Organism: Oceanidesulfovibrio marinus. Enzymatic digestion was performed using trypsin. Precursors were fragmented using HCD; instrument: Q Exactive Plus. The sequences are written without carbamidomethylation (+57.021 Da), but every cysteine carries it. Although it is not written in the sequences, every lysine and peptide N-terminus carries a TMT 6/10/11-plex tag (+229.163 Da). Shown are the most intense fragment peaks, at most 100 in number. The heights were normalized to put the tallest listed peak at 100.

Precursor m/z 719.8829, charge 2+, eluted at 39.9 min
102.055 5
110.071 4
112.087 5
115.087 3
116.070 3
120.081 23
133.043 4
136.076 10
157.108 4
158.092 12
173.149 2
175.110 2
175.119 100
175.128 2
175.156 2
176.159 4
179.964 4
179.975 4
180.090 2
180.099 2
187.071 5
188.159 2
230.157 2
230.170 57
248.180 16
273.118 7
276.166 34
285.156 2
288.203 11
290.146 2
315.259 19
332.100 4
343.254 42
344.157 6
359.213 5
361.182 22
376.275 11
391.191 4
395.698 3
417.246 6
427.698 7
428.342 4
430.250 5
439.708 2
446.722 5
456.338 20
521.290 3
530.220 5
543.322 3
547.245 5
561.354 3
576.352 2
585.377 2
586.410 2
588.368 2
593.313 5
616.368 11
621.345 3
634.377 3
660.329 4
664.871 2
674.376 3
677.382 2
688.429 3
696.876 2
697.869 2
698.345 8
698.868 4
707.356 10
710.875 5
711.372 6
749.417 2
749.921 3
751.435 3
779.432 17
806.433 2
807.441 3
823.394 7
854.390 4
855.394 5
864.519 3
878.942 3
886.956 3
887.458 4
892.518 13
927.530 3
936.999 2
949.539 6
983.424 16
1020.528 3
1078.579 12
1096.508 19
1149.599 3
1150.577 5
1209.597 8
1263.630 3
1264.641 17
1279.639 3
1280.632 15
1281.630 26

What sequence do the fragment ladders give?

The neutral mass is 1437.751 Da for the 2+ precursor at m/z 719.8829.

We read the y series from the C-terminus, starting from water plus a proton (19.018):
y1 175.119: +156.101 = R
y2 290.146: +115.027 = D
y3 361.182: +71.036 = A
y? 547.245: +186.063 = possibly W, or A + D, or E + G
y? 660.329: +113.084 = L/I
y? 823.394: +163.065 = Y
y? 983.424: +160.030 = C(+57.02)
y? 1096.508: +113.084 = L/I
Gap from the last y ion to MH+: 342.25 = L/I with the terminal +229.16

From the N-terminus, the b series, with one proton (1.007) as its origin:
b1 343.254: +342.247 = L/I with the terminal +229.16
b2 456.338: +113.084 = L/I
b3 616.368: +160.030 = C(+57.02)
b4 779.432: +163.064 = Y
b5 892.518: +113.086 = L/I
b6 949.539: +57.021 = G
b7 1078.579: +129.040 = E
b? 1264.641: +186.062 = possibly W, or A + D, or E + G
How far from the last b ion to MH+ minus water? 156.11 = R

Peptide matched to the spectrum: LICYIGEADR, computed mass 1437.749 Da. The ladders do not distinguish L from I.

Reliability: 99%
Fragment ions: 175.12 = y1, 290.15 = y2, 361.18 = y3, 547.25 = y5, 660.33 = y6, 823.39 = y7, 983.42 = y8, 1096.51 = y9, 343.25 = b1, 456.34 = b2, 616.37 = b3, 779.43 = b4, 892.52 = b5, 949.54 = b6, 1078.58 = b7, 1264.64 = b9, 157.11 = y1-H2O, 158.09 = y1-NH3, 273.12 = y2-NH3, 344.16 = y3-NH3, 530.22 = y5-NH3, 315.26 = a1, 428.34 = a2, 588.37 = a3, 751.44 = a4, 864.52 = a5, 710.88 = precursor-H2O++, 711.37 = precursor-NH3++, 187.07 = internal-GE, 102.06 = E immonium, 112.09 = R-NH3 immonium, 133.04 = C(cam) immonium, 136.08 = Y immonium, 230.17 = tag ion